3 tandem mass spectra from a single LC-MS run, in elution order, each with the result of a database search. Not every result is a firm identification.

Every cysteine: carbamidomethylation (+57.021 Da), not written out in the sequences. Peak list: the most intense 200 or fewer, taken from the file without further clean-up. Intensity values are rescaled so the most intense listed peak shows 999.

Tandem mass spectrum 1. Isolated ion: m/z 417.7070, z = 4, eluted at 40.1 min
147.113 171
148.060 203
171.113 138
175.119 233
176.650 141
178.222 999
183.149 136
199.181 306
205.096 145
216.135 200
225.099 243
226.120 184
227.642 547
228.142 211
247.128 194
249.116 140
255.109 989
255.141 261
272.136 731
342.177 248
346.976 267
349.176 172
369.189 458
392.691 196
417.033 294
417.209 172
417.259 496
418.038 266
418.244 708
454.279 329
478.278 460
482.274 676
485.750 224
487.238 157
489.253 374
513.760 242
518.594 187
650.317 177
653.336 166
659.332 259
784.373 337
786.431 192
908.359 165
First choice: DRPLCK[GG]SHAFSHV, high, 99%
Molecular formula: C71H110N24O21S | Precursor mass error: -0.5 ppm
Assignments:
- b2-NH3, 255.109
- b2, 272.136
- b4, 482.274
- b3, 369.189
- y7, 784.373
- a4, 454.279
- y3, 342.177
- SH internal, 225.099
- y8 2+, 513.760
- y7 2+, 392.691
- y10 2+, 650.317
- y6 2+, 349.176

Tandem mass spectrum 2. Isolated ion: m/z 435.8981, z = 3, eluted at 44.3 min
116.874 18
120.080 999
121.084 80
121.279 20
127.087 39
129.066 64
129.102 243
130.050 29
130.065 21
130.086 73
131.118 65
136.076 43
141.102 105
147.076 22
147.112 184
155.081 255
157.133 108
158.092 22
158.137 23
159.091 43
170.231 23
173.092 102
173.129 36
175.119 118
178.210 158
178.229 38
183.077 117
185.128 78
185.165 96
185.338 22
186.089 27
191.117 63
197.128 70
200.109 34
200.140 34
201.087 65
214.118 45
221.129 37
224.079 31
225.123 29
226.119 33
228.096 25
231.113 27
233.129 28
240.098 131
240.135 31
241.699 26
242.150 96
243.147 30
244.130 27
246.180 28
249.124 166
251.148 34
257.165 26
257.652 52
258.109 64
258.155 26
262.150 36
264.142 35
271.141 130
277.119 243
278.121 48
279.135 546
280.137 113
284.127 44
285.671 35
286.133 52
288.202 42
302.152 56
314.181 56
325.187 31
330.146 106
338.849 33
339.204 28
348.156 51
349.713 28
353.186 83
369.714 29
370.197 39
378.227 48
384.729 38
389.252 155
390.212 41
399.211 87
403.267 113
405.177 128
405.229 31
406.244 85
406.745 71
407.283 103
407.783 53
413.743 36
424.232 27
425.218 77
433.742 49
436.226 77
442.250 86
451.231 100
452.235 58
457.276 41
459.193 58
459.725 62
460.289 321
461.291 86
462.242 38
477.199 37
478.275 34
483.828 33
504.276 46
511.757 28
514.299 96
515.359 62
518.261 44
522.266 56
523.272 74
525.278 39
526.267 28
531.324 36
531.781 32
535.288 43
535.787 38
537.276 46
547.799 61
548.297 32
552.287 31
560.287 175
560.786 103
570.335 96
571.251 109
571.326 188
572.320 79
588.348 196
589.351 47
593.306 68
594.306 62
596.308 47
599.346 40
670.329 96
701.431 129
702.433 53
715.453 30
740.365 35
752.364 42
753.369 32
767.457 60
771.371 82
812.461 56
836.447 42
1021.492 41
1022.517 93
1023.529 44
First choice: EAFEQLQAK[GG]K, high, 99%
Molecular formula: C57H92N16O19 | Precursor mass error: +0.0 ppm
Assignments:
- immonium F, 120.080
- y3, 460.289
- y1-H2O, 129.102
- y4, 588.348
- y4-NH3, 571.326
- y1, 147.112
- y2, 389.252
- y5, 701.431
- FEQ internal, 405.177
- b2-H2O, 183.077
- b3-H2O, 330.146
- a2, 173.092
- y4-H2O, 570.335
- y3 isotope, 461.291
- immonium F isotope, 121.084
- y1-NH3, 130.086
- b2, 201.087
- b4-H2O, 459.193
- y6-NH3, 812.461
- y5 isotope, 702.433
- b3, 348.156
- y4 isotope, 589.351
- FEQL internal, 518.261
- b4, 477.199

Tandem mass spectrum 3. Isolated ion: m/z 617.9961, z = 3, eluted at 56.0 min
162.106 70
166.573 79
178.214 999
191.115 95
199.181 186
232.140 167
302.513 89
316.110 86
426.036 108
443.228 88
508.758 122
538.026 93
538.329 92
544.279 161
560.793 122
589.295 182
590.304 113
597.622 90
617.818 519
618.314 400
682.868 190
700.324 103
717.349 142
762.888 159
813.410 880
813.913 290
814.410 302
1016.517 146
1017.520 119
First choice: LITCGTVEEK[GG]IYRR, low, 60% / none of these, low, 40%
Assignments:
- y12 2+, 813.410
- y12 2+ 2nd isotope, 814.410
- y12 2+ isotope, 813.913
- y10 2+, 682.868
- a2, 199.181
- y11 2+, 762.888

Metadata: The sample was sourced from Homo sapiens. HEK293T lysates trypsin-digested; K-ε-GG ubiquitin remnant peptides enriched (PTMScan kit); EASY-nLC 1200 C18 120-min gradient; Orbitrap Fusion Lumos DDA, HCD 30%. Recorded for this sample: strain: HEK293T; material: cells; genotype: mysterin wild type overexpression; extract: K-ε-GG ubiquitin remnant peptide enrichment. The digestion used trypsin. Run on Orbitrap Fusion Lumos, fragmented with HCD.